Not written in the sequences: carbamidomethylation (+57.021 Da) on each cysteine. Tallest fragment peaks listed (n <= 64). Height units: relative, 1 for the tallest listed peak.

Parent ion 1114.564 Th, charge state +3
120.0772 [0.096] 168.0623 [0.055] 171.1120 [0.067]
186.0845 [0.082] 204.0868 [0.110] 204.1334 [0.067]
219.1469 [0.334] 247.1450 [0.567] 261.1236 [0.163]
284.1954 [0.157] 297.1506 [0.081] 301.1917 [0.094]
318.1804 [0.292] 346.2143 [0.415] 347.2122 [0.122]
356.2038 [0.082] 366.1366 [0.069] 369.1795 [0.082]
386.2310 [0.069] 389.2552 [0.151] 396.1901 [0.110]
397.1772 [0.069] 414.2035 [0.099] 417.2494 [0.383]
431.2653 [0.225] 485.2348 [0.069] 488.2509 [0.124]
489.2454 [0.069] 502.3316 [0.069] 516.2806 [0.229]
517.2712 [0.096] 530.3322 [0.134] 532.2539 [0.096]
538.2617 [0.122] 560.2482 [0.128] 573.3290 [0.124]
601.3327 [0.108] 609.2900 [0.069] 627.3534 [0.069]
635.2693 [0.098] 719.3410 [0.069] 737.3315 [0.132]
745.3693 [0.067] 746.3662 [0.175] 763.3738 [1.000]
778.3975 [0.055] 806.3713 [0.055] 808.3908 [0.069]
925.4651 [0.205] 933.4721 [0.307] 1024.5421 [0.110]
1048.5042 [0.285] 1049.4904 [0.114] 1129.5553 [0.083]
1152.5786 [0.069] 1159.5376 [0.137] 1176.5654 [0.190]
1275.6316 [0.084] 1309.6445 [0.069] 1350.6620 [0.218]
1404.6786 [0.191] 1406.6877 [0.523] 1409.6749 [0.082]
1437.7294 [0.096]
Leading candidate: VFVAIPYLNLACGKEYVEVQDGLPGAGNYGK [highly likely, 90%]
Modified residues: only the fixed ones | Theoretical neutral mass: 3340.6802 Da | Cleavages seen: 13 of 30 | Order not fixed by the main ion series: V1-F2, P6-V17, G22-L23, P24-G25, G27-Y29, G30-K31
Peaks accounted for: 204.1334 [y2] | 538.2617 [y5] | 609.2900 [y6] | 763.3738 [y8] | 933.4721 [y10] | 1048.5042 [y11] | 1176.5654 [y12] | 1275.6316 [y13] | 1404.6786 [y14] | 1406.6877 [y26^2+] | 247.1450 [b2] | 346.2143 [b3] | 417.2494 [b4] | 530.3322 [b5] | 261.1236 [y5-NH3^2+] | 1159.5376 [y12-NH3] | 219.1469 [a2] | 389.2552 [a4] | 171.1120 [int(VA)] | 284.1954 [int(VAI)] | 318.1804 [int(FVA)] | 431.2653 [int(FVAI)] | 488.2509 [int(PYLN)] | 560.2482 [int(PGAGNY)] | 601.3327 [int(PYLNL)]

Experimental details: The sample derives from Sus scrofa domesticus. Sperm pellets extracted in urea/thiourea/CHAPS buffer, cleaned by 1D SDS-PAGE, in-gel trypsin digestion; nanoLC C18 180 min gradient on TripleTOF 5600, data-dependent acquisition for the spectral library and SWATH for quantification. Experimental condition: material: spermatozoa. Digest: trypsin. The peptides were measured on TripleTOF 5600.